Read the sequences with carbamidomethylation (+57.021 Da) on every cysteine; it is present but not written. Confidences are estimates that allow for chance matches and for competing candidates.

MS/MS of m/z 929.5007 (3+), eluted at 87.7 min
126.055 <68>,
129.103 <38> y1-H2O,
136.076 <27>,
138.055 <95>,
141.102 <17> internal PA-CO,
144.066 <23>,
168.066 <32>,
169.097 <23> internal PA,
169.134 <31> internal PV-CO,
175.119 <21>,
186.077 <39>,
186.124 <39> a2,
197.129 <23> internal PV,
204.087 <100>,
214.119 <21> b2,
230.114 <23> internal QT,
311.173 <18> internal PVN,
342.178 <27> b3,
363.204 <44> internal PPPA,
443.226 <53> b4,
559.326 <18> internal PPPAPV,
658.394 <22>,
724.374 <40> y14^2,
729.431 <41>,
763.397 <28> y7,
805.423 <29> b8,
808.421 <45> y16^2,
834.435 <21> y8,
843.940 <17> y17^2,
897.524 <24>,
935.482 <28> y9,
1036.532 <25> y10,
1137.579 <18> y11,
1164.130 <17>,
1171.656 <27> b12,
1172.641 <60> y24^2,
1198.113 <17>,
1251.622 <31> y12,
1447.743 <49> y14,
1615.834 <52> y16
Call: NVQTPPPAPVVAPAPVNTTTATTTAQNK
Confidence: very likely
Other candidates: none in contention
Chemical formula: C121H200N34O41; Theoretical neutral mass: 2785.4610 Da; Precursor mass error: +6.9 ppm; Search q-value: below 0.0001; Protein match: RRM domain-containing protein (101736108, A0A8R1WKF0); Measured neutral mass: 2785.480 Da; Order not shown by the fragments: N1-V2, P5-A8, P9-V11, P13-A14, P15-V16, T22-K28

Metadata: Source species: Bombyx mori. Sample conditions: extract: HILIC glycopeptide enrichment, trypsin in-solution digest. The proteins had been digested by trypsin. Mass spectrometer: Q Exactive HF. Fragmentation method: HCD.